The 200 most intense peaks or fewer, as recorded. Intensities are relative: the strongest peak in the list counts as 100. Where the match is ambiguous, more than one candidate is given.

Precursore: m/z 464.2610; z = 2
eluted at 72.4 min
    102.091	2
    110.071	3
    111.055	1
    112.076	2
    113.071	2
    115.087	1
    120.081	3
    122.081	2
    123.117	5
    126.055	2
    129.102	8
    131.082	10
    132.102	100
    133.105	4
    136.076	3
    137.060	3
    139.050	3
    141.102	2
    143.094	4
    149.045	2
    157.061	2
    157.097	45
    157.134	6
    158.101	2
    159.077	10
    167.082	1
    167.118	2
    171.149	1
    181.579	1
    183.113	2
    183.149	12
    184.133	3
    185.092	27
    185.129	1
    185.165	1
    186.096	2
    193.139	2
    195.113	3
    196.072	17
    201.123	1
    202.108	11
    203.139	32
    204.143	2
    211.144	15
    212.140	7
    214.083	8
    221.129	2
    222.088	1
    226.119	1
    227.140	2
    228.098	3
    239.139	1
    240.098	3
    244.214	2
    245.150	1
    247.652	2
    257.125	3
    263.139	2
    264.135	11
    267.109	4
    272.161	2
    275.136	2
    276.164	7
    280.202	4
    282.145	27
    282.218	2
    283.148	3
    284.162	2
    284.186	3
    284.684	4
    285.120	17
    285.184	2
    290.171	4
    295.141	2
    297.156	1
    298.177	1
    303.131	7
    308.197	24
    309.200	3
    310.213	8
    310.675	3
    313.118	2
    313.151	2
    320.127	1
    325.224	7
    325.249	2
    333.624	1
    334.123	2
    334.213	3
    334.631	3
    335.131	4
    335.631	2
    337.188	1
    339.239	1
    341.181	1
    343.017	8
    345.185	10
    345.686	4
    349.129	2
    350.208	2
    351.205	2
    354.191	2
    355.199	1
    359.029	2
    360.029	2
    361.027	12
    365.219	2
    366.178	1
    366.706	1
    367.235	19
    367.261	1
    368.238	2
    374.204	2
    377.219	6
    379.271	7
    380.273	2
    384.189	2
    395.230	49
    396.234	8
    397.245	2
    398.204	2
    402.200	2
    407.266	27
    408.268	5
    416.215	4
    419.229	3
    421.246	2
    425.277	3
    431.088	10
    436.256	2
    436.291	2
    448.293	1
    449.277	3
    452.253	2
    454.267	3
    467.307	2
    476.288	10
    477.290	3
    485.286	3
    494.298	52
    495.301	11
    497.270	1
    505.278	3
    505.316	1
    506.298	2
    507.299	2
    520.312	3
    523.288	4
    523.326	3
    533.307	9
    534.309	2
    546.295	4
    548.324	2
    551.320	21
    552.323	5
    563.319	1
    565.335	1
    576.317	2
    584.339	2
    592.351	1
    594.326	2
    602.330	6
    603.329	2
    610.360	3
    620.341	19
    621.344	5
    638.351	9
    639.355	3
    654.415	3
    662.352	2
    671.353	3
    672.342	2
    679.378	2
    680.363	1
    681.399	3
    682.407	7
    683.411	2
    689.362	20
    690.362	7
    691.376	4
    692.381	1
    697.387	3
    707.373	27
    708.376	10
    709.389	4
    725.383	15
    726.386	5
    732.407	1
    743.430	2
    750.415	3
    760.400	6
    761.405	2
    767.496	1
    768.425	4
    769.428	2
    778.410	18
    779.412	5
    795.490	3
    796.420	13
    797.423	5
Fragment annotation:
132.10: y1
203.14: y2
290.17: y3
743.43: y8
185.09: b2
282.15: b3
395.23: b4
494.30: b5
551.32: b6
638.35: b7
725.38: b8
796.42: b9
185.13: y2-H2O
272.16: y3-H2O
416.22: y5-H2O
167.08: b2-H2O
264.14: b3-H2O
377.22: b4-H2O
476.29: b5-H2O
533.31: b6-H2O
620.34: b7-H2O
707.37: b8-H2O
778.41: b9-H2O
157.10: a2
367.24: a4
523.33: a6
610.36: a7
697.39: a8
768.43: a9
131.08: SA-CO internal
159.08: SA internal
167.12: PP-CO internal
183.15: PL-CO internal
195.11: PP internal
211.14: PL internal
303.13: GSSA internal
308.20: PPL internal
310.21: PLV internal
407.27: PPLV internal
454.27: PLVGS internal
133.11: y1 M+1
158.10: a2 M+1
186.10: b2 M+1
204.14: y2 M+1
283.15: b3 M+1
309.20: PPL internal M+1
368.24: a4 M+1
396.23: b4 M+1
408.27: PPLV internal M+1
477.29: b5-H2O M+1
495.30: b5 M+1
534.31: b6-H2O M+1
552.32: b6 M+1
621.34: b7-H2O M+1
639.36: b7 M+1
708.38: b8-H2O M+1
726.39: b8 M+1
769.43: a9 M+1
779.41: b9-H2O M+1
797.42: b9 M+1
Sequences that fit:
- SPPLVGSSAL (very strong, 99%)
Formula: C41H70N10O14 | Monoisotopic mass: 926.5073 Da | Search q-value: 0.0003 | Observed mass: 926.507 Da | Stretches of unproven order: S1-P2

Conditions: Taxonomy: Homo sapiens. The sample: clinical group: metastatic ovarian cancer; extract: HLA class I immunopeptidome. Proteolytic digestion was not part of the sample preparation. Spectra from Orbitrap Eclipse, fragmentation method HCD.